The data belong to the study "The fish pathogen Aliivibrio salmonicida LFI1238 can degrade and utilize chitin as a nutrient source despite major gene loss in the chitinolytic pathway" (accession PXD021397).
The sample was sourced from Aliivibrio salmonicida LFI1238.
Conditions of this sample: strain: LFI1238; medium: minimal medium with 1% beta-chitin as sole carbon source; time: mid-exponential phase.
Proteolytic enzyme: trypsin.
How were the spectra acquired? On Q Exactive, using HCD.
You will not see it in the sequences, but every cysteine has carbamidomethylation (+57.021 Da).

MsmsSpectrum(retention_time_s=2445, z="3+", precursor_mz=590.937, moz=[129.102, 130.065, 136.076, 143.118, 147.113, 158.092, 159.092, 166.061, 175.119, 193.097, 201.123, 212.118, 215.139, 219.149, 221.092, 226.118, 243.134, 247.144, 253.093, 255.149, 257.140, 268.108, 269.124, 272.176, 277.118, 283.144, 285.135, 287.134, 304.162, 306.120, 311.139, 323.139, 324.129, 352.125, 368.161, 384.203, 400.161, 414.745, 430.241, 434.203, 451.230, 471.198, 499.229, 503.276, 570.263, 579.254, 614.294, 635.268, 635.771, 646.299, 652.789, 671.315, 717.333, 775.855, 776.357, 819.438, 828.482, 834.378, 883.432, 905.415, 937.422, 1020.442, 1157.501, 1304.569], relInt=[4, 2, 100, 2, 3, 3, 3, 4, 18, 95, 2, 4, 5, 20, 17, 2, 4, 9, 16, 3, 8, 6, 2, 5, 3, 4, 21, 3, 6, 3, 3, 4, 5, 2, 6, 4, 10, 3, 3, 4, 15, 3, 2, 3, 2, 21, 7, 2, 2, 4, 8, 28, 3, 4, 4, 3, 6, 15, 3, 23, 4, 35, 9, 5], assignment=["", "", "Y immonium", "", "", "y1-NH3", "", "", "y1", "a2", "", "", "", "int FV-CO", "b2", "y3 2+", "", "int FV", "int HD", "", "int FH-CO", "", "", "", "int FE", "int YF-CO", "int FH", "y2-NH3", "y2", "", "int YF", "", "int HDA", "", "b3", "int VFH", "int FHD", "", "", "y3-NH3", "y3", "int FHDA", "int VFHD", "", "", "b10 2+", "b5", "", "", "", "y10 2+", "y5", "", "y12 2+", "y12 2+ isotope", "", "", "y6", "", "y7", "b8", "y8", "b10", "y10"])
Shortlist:
  GYFVFHDAYGYFER, 99%
Calculated mass: 1769.7838 Da
Cleavages seen: 12 of 13
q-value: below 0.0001
From protein: High-affinity zinc uptake system protein ZnuA (znuA, B6EHW0)
Order not fixed by the main ion series: G1-Y2